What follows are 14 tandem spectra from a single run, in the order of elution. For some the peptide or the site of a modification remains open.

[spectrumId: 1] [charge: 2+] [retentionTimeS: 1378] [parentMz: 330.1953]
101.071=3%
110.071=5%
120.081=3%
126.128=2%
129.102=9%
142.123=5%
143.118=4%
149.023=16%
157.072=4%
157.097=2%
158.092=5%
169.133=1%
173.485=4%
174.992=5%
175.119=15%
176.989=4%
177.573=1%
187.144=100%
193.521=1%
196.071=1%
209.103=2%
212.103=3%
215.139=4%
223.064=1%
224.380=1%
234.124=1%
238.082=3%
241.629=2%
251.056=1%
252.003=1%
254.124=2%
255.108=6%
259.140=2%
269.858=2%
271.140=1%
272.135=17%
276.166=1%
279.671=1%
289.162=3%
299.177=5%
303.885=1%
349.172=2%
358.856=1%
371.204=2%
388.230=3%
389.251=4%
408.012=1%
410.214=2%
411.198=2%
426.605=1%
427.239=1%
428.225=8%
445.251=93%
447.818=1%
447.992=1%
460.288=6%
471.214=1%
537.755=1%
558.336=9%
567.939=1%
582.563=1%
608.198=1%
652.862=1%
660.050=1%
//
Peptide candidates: none found

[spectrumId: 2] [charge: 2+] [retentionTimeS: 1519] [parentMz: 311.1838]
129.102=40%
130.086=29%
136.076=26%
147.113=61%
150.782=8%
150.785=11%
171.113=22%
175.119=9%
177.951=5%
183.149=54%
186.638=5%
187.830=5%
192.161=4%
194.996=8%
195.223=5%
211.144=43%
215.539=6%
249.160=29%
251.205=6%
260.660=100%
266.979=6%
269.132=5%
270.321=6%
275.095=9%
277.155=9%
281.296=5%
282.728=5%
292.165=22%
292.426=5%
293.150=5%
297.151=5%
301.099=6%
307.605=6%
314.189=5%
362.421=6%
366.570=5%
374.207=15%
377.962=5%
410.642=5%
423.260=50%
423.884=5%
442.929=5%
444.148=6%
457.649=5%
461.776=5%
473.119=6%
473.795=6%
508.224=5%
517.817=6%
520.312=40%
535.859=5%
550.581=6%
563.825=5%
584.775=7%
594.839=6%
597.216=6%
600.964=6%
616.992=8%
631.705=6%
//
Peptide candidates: unknown

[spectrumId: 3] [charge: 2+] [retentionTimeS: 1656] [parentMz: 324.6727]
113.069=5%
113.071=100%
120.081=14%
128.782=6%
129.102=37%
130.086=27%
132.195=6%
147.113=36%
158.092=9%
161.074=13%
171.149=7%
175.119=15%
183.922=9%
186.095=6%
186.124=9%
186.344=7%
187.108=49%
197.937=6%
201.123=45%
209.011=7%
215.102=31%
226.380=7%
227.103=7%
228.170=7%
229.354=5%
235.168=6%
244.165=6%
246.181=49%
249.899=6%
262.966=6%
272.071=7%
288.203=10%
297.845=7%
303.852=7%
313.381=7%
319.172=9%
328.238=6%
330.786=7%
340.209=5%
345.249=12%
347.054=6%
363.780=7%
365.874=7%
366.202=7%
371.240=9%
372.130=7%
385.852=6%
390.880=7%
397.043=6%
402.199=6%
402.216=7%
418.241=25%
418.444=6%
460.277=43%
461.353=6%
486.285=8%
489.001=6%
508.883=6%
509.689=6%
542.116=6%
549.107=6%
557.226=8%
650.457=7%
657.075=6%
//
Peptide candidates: none found

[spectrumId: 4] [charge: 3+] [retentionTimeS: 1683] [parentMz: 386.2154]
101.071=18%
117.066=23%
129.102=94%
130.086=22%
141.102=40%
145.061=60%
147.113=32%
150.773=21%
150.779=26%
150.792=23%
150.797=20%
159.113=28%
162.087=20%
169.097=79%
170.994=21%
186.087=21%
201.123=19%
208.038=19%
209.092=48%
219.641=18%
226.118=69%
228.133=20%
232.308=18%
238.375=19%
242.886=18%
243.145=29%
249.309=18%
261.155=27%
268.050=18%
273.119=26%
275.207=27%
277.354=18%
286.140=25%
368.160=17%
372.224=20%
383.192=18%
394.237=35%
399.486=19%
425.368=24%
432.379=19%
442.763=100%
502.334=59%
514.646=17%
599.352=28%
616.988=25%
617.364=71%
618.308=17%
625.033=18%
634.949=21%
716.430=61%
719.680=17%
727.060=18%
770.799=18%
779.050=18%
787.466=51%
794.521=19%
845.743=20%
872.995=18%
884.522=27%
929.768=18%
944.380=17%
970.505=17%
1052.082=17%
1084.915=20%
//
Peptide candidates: not identified

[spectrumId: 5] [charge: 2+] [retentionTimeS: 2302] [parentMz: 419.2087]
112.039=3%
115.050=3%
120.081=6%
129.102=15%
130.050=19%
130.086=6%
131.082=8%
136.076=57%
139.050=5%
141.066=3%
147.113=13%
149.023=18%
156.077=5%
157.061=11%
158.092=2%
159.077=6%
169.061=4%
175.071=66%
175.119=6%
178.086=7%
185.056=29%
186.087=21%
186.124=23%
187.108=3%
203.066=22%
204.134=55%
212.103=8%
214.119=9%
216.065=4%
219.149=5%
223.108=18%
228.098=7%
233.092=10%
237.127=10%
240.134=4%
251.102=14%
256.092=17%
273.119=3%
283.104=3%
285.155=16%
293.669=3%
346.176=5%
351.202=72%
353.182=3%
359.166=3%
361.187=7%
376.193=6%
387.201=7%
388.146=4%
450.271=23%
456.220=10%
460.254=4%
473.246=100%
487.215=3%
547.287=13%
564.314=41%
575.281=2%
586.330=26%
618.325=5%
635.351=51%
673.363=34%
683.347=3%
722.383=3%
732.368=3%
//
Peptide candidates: not identified

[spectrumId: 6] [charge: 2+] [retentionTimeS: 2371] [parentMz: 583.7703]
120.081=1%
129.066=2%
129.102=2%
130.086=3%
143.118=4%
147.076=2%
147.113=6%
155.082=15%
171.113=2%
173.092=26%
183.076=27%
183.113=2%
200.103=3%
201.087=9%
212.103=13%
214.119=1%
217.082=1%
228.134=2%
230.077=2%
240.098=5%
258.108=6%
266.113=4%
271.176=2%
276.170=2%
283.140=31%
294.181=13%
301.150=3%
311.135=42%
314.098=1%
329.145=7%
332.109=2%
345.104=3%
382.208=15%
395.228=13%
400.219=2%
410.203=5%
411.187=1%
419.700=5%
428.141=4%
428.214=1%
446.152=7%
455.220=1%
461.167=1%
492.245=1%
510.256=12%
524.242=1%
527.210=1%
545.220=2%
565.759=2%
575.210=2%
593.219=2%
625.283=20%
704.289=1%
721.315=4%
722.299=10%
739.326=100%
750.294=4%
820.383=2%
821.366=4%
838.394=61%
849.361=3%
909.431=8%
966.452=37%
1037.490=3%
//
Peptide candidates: not identified

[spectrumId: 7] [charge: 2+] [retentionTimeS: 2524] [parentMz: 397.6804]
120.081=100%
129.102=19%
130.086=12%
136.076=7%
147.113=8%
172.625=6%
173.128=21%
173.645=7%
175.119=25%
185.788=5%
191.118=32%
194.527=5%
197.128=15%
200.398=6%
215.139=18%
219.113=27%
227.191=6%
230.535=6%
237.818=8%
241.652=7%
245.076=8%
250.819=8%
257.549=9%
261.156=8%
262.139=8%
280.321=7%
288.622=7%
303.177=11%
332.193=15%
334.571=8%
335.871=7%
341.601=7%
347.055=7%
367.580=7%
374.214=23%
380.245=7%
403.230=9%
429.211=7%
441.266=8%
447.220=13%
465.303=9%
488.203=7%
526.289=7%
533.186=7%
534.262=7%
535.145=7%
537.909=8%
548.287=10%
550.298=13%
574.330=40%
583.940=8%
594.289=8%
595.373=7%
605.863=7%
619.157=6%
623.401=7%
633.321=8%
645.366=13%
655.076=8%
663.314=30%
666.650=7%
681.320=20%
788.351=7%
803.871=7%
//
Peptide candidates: unknown

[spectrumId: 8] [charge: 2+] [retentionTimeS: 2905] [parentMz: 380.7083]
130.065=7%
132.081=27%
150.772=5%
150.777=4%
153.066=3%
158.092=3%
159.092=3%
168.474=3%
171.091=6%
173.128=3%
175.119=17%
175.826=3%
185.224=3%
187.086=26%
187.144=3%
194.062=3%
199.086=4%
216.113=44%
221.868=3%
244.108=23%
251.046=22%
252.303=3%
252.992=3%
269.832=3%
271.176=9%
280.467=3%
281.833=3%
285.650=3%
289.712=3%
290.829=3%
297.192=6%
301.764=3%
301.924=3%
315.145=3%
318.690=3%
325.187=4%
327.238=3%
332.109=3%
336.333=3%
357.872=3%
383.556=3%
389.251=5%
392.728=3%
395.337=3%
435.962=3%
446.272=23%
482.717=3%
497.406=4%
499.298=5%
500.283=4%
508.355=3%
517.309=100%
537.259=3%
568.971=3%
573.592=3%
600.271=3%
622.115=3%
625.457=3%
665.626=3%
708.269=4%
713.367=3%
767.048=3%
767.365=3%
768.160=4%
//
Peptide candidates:
1. GWAGTIR (confidence 0.60)
Fragment ions: 517.309 -> y5, 216.113 -> a2, 446.272 -> y4, 244.108 -> b2, 175.119 -> y1, 271.176 -> y2-NH3, 499.298 -> y5-H2O, 389.251 -> y3, 500.283 -> y5-NH3, 315.145 -> b3, 158.092 -> y1-NH3, 159.092 -> Imm-W

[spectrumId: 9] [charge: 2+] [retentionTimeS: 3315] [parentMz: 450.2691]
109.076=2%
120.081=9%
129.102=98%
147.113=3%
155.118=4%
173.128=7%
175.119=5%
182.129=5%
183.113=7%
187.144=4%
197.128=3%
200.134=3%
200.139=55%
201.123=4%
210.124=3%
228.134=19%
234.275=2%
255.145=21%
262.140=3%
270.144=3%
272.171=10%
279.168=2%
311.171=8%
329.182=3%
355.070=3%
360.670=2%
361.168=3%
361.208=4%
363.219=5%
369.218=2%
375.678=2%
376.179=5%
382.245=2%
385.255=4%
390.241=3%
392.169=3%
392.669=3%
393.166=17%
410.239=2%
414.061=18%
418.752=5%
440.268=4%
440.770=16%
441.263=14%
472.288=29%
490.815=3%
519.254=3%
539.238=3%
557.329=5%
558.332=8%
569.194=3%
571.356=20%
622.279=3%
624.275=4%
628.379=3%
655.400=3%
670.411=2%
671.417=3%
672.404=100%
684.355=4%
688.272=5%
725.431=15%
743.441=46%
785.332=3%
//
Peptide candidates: not identified

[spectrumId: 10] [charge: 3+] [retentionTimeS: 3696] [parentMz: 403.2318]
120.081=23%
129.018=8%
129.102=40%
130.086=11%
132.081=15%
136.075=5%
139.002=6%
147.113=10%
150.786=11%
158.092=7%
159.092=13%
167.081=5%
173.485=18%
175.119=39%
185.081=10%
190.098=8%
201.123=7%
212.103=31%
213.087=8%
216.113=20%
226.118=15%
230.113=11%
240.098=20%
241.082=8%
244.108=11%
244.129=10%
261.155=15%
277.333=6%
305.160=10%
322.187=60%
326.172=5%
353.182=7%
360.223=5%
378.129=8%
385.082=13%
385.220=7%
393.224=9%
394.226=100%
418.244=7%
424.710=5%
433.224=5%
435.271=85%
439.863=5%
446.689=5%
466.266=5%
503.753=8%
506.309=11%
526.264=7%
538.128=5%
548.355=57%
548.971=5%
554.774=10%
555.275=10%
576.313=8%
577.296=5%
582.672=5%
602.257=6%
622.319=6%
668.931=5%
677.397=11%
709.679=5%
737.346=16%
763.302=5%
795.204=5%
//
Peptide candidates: no confident match

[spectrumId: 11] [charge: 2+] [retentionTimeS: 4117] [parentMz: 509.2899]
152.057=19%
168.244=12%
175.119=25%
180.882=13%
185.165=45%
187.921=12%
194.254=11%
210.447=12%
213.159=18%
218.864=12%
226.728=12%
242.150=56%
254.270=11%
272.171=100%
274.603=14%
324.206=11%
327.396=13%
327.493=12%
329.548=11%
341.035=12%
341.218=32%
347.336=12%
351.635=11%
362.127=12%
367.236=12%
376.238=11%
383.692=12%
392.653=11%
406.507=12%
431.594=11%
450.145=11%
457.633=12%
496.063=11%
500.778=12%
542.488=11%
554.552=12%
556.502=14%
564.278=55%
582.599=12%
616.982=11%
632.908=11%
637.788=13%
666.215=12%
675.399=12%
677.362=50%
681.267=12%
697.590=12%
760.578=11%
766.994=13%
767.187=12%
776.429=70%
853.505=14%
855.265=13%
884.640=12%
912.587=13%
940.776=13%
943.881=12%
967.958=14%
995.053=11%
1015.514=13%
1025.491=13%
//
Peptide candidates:
1. LQVLPYER (confidence 0.65)
Fragment ions: 776.429 -> y6, 242.150 -> b2, 564.278 -> y4, 677.362 -> y5, 341.218 -> b3, 175.119 -> y1, 500.778 -> p-NH3^2

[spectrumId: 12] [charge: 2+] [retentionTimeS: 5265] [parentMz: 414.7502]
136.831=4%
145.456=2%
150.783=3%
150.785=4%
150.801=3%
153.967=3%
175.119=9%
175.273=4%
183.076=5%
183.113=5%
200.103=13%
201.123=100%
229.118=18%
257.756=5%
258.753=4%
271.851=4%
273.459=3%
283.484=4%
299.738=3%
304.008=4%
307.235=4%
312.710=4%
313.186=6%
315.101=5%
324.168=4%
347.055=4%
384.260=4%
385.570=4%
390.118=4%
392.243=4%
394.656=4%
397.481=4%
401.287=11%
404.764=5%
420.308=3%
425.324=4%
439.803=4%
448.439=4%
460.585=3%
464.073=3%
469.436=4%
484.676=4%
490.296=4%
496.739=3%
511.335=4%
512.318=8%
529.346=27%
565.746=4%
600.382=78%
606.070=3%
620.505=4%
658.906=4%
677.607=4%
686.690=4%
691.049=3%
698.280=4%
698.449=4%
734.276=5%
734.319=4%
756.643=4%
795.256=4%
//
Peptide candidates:
1. DLAQLLR (confidence 0.60)
Fragment ions: 201.123 -> a2, 600.382 -> y5, 529.346 -> y4, 229.118 -> b2, 200.103 -> internal-AQ, 401.287 -> y3, 175.119 -> y1, 512.318 -> y4-NH3, 313.186 -> internal-LAQ, 511.335 -> y4-H2O, 384.260 -> y3-NH3

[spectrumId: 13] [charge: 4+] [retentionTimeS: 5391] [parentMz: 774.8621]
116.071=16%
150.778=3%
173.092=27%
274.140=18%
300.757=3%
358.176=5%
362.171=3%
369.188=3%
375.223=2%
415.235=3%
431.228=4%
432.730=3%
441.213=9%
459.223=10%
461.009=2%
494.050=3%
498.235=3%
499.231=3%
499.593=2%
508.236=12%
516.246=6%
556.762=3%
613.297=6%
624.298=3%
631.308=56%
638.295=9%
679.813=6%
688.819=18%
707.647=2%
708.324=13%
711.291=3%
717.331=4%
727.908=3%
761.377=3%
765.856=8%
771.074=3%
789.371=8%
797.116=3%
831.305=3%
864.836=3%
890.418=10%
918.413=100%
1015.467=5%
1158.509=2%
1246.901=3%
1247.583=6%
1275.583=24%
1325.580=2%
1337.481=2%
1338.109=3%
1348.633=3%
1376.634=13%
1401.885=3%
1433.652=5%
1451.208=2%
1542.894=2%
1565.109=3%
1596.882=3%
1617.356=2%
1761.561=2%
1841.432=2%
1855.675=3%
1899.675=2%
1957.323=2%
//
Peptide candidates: no peptide assigned

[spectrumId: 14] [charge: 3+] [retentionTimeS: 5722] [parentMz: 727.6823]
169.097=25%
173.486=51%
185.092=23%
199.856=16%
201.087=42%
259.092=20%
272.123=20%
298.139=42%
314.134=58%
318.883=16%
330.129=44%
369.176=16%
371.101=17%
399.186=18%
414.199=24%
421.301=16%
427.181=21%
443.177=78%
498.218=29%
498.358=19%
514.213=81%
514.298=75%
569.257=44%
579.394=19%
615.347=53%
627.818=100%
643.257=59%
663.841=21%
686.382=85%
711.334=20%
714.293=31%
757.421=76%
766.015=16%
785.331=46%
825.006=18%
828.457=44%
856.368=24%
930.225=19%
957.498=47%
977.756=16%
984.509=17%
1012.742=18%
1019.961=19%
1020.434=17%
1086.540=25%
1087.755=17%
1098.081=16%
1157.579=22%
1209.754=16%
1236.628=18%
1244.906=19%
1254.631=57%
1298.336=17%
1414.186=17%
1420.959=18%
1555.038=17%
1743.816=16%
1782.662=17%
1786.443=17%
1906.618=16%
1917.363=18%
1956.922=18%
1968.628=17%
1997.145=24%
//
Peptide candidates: unknown

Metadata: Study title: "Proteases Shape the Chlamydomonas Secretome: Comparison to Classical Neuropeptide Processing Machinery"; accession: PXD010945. The sample under study is from Chlamydomonas reinhardtii. Soluble mating secretome separated by SDS-PAGE, gel slices in-gel digested with trypsin; nanoUPLC C18 reversed-phase, 3-35% acetonitrile gradient, Orbitrap Fusion DDA; Mascot search. The sample: material: soluble secretome of mating gametes; extract: SDS-PAGE gel slice, tryptic digest. The proteins had been digested by trypsin. Instrument = Orbitrap Fusion.